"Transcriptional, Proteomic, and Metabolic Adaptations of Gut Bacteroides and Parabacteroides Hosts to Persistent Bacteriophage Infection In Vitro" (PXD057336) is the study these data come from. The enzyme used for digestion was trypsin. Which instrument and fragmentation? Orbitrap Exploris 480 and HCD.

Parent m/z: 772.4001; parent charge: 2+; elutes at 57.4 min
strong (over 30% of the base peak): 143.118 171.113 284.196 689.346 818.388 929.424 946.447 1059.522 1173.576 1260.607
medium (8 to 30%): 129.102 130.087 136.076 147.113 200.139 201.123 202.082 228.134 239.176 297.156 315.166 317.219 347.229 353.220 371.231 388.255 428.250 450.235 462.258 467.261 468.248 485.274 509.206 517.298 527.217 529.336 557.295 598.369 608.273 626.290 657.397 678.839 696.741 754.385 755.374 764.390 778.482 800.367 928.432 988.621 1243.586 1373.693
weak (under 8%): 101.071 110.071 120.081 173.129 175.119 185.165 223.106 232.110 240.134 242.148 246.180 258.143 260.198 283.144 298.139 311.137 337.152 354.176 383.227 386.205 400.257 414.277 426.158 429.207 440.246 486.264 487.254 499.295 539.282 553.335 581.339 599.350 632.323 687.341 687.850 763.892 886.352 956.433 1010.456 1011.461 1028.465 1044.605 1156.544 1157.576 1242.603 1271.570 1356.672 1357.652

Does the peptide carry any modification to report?
Negative.

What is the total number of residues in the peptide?
Peptide length = 15 residues.

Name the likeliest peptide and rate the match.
{"AVISNLQEGDEAGIK": 0.99}

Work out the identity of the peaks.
{"1260.607": "y12", "171.113": "b2", "946.447": "y9", "818.388": "y8", "143.118": "a2", "689.346": "y7", "929.424": "y9-17", "1059.522": "y10", "1173.576": "y11", "284.196": "b3", "147.113": "y1", "129.102": "y1-18", "315.166": "internal-ISN", "1373.693": "y13", "201.123": "internal-IS", "1243.586": "y12-17", "517.298": "y5", "388.255": "y4", "202.082": "internal-SN", "317.219": "y3", "468.248": "b5-17", "371.231": "b4", "928.432": "y9-18", "485.274": "b5", "228.134": "internal-NL", "130.087": "y1-17", "678.839": "y13-17^2+", "297.156": "internal-ISN-18", "764.390": "prec-17^2+ isotope", "200.139": "internal-NL-28", "467.261": "b5-18", "428.250": "internal-ISNL", "353.220": "b4-18", "632.323": "y6", "173.129": "internal-IS-28", "687.341": "y13^2+", "1156.544": "b11", "763.892": "prec-17^2+", "1242.603": "y12-18", "101.071": "Imm-Q", "1356.672": "y13-17", "242.148": "internal-LQ", "260.198": "y2"}